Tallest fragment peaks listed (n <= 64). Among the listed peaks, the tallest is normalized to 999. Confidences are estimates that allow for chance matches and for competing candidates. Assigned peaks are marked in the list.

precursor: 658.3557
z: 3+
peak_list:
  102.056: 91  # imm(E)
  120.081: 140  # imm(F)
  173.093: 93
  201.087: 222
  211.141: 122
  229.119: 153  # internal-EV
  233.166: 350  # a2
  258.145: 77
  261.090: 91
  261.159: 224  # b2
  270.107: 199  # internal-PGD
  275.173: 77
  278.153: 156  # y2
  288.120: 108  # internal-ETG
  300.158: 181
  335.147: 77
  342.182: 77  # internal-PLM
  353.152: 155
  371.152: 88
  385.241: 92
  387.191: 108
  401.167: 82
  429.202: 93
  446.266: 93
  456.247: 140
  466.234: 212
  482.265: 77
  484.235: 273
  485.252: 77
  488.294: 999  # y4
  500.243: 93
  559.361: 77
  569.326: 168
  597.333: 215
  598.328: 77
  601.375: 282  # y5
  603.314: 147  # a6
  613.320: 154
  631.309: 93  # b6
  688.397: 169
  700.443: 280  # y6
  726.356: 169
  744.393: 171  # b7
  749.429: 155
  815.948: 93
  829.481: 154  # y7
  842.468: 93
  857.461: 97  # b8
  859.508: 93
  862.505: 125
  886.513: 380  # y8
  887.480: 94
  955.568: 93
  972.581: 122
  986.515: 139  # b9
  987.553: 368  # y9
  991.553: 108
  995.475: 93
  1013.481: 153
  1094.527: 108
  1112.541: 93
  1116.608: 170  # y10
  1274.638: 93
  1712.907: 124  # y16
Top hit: IFPGDTILETGEVIPLMK 90%
Molecular formula: C91H149N19O27S; Precursor error: -7.0 ppm; Intensity explained: 49%; Bonds covered: 11 of 17; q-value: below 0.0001; Neutral mass: 1972.045 Da

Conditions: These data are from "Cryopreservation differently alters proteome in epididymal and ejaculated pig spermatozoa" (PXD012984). The biological source of the sample is Sus scrofa domesticus. Sample details: material: spermatozoa. The peptides result from digestion with trypsin. Run on TripleTOF 5600.